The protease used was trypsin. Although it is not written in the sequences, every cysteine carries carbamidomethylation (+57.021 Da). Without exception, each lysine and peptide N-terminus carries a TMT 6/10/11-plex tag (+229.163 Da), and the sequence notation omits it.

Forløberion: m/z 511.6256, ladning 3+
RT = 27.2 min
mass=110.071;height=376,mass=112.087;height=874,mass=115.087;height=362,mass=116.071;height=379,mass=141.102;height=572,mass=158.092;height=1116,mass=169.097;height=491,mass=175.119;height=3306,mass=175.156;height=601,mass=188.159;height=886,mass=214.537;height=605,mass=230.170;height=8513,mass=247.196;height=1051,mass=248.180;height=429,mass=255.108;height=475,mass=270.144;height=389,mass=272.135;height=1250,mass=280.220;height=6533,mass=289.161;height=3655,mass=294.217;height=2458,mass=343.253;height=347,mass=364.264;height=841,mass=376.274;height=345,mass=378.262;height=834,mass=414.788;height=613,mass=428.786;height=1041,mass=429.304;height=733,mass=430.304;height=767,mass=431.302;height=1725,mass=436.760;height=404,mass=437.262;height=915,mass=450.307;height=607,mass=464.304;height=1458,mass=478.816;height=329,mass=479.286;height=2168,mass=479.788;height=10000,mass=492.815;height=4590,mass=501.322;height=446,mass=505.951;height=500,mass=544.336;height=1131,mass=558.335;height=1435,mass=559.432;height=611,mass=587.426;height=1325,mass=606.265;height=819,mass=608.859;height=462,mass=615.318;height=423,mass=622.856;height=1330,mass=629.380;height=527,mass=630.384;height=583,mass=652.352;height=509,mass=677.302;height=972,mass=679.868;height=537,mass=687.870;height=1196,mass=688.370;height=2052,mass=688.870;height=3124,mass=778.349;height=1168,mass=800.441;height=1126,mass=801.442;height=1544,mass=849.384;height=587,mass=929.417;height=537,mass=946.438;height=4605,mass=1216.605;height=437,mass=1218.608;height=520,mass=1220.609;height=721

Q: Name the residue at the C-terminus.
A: R = arginine.

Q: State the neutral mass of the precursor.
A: Subtract 1.00728 from the m/z and multiply the result by 3: 1531.855 Da.

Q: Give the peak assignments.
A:
- whole tag, 230.170
- y9, 946.438
- b6++, 492.815
- y2, 289.161
- y1, 175.119
- b1++, 294.217
- b5++, 464.304
- b7++, 558.335
- b8++, 622.856
- b1, 587.426
- y2-NH3, 272.135
- y7, 778.349
- y1-NH3, 158.092
- b4++, 428.786
- y6, 677.302
- imm(R-NH3), 112.087
- b3++, 378.262
- y5, 606.265
- a1, 559.432
- y8, 849.384
- y9-NH3, 929.417
- precursor-NH3+++, 505.951
- int(PAT), 270.144

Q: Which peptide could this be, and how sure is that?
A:
- KPATAGMENR (near certain)

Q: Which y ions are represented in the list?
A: y1, y2, y5, y6, y7, y8 and y9.